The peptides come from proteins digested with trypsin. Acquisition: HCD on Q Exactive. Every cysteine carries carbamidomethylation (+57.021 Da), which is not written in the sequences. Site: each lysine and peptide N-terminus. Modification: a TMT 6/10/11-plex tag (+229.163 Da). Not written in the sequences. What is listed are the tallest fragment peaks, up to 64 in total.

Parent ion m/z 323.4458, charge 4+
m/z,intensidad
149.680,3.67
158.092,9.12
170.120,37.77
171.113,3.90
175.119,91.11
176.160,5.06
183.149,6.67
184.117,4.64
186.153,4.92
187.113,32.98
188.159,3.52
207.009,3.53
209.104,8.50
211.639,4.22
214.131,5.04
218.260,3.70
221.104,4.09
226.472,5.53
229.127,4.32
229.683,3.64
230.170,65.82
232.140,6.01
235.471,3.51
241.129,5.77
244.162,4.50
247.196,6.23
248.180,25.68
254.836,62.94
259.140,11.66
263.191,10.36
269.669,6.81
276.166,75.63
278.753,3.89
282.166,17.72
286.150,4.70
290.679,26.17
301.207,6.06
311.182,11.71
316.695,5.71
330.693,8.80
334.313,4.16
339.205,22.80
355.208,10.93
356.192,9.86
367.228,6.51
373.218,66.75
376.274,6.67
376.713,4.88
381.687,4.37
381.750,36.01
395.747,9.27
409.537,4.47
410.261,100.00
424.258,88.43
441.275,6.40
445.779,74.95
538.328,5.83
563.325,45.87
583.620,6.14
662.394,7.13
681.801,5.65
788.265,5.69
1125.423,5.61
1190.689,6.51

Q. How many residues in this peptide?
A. Number of residues: 10.

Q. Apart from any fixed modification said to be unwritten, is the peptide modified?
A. No modification to report.

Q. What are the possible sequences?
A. HGRPLGAPTR, near certain

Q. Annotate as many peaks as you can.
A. 175.12 y1 | 276.17 y2 | 373.22 y3 | 230.17 whole tag | 563.33 b3-NH3 | 187.11 y3++ | 290.68 b3++ | 339.21 b4++ | 282.17 b3-NH3++ | 311.18 internal-GRP | 259.14 y2-NH3 | 355.21 y3-H2O | 356.19 y3-NH3 | 395.75 b5++ | 158.09 y1-NH3 | 330.69 b4-NH3++ | 367.23 b1 | 226.47 b4+++ | 214.13 internal-GR | 184.12 b1++ | 171.11 internal-LG

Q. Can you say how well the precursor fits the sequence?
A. Error +1.7 ppm vs. calculated m/z 323.4453.

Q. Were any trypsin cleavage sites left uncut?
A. No site was missed.